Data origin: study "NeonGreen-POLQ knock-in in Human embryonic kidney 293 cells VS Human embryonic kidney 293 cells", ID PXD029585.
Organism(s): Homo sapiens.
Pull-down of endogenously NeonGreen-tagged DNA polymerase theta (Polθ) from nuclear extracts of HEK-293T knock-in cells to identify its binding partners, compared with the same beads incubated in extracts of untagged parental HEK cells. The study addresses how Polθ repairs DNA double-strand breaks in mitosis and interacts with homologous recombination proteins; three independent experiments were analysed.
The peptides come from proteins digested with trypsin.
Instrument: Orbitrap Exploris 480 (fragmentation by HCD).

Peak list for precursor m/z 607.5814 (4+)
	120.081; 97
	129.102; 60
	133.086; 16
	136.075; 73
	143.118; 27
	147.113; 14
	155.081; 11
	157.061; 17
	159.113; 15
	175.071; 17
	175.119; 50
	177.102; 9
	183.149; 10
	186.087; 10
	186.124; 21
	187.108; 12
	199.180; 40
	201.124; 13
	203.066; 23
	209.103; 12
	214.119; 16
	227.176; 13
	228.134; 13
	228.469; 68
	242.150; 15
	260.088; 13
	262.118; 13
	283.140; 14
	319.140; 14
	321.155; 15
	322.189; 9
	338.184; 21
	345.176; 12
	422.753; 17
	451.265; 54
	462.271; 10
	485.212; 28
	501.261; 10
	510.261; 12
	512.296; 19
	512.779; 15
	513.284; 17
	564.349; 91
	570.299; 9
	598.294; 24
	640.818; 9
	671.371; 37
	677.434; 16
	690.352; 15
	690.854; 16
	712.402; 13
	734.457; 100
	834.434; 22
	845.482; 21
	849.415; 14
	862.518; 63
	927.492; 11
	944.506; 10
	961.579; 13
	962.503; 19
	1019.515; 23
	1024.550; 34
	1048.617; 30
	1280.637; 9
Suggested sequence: SDGIKGLYQGFNVSVQGIIIYR 0.99
Mods: none | Calculated monoisotopic mass: 2426.2958 Da | Share of listed intensity explained: 67% | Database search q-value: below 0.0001
Labelled peaks:
- y6, 734.457
- immonium F, 120.081
- y4, 564.349
- immonium Y, 136.075
- y7, 862.518
- y3, 451.265
- y1, 175.119
- internal-II-CO, 199.180
- b7, 671.371
- y9, 1048.617
- b2, 203.066
- b10, 1019.515
- b8, 834.434
- y7-NH3, 845.482
- y2, 338.184
- internal-KG, 186.124
- b9, 962.503
- a2, 175.071
- y5, 677.434
- b13++ iso1, 690.854
- internal-NV, 214.119
- internal-VS-CO, 159.113
- y2-NH3, 321.155
- b13++, 690.352
- internal-GFN, 319.140
- b3, 260.088
- internal-II, 227.176
- internal-FN, 262.118
- internal-VQ, 228.134
- y8, 961.579
- b10++, 510.261
- internal-VS, 187.108
- internal-KGLY, 462.271
- b5, 501.261
- internal-QG, 186.087
- b12, 1280.637
- b12++, 640.818